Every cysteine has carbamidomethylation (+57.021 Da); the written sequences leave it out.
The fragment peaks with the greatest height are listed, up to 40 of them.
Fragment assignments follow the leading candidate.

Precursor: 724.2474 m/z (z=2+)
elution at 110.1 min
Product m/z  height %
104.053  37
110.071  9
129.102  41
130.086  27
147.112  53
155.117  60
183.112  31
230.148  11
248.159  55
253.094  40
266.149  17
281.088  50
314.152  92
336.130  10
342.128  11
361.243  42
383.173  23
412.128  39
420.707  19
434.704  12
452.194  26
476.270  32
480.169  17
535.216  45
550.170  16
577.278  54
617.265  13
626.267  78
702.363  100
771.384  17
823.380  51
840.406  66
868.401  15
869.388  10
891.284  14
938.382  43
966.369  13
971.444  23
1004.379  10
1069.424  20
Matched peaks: 104.053: imm M, 129.102: y1-H2O, 130.086: y1-NH3, 147.112: y1, 183.112: b2-H3PO4, 230.148: y2-H2O, 248.159: y2, 253.094: a2, 281.088: b2, 314.152: b3-H3PO4, 342.128: int PED, 361.243: y3, 412.128: b3, 476.270: y4, 535.216: y9-H3PO4++, 702.363: y6, 771.384: y7-H3PO4, 938.382: y8-H3PO4, 1069.424: y9-H3PO4
Sequence: S[+79.9663]LMS[+79.9663]S[+79.9663]PEDLTK 98%
Modifications: phosphorylation on S1, phosphorylation on S4 and phosphorylation on S5
Precursor error: +0.7 ppm
Share of listed intensity explained: 59%
Bonds covered: 7 of 10
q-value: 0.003
Measured neutral mass: 1446.480 Da
Order not fixed by the main ion series: S1-L2, P6-E7

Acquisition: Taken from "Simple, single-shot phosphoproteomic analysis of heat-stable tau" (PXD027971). Organisms in this study: Macaca mulatta and Rattus norvegicus. Conditions of this sample: material: dorsolateral prefrontal cortex; time: 28.6 years of age; age group: aged; extract: heat-stable fraction, TiO2 phosphopeptide enrichment. Protease used: trypsin. Measured on Q Exactive.